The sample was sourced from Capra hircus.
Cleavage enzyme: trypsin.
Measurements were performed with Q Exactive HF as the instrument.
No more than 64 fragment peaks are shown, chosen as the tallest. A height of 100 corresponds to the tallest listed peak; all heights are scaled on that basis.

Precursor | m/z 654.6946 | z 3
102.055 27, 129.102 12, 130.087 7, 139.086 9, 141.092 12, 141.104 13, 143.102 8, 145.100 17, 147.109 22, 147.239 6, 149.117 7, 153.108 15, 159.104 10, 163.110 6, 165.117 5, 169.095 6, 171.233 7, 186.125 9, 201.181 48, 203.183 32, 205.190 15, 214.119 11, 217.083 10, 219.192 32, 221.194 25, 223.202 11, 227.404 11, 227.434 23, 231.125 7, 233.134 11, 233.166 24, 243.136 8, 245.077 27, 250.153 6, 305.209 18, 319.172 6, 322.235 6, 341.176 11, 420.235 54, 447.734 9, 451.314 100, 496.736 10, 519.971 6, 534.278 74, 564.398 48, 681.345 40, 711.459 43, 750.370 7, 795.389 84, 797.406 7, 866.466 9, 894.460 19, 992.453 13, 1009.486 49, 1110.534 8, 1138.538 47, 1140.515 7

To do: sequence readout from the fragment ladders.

The precursor is at m/z 654.6946, its charge is 3+, and its neutral mass is 1961.062 Da.

From the C-terminus, the y series, with water plus one proton (19.018) as its origin:
y1 451.314: +432.296 = K(+304.21)
y2 564.398: +113.084 = L/I
y3 711.459: +147.061 = F
Remaining mass between the last y ion and MH+: 1250.61 = a gap that this step does not resolve

Beginning at a proton (1.007), read the b ions from the N-terminus:
b1 420.235: +419.228 = D with the terminal +304.21
b2 534.278: +114.043 = N
b3 681.345: +147.067 = F
b4 795.389: +114.044 = N
b5 894.460: +99.071 = V
b6 1009.486: +115.026 = D
b7 1138.538: +129.052 = E

The complement of y 711.459 lies 113.08 from b 1138.538: L/I

Match = [+304.2054]-DNFNVDEIFLK[+304.2054], mass (calc.) = 1961.072 Da. The steps do not tell L from I, so the letters chosen there are not shown by the ladders.

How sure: 0.99
Marked peaks:
451.314	y1
564.398	y2
711.459	y3
420.235	b1
534.278	b2
681.345	b3
795.389	b4
894.460	b5
1009.486	b6
1138.538	b7
992.453	b6-NH3
866.466	a5
1110.534	a7
214.119	internal NV
245.077	internal DE
102.055	Imm-E
305.209	tag ion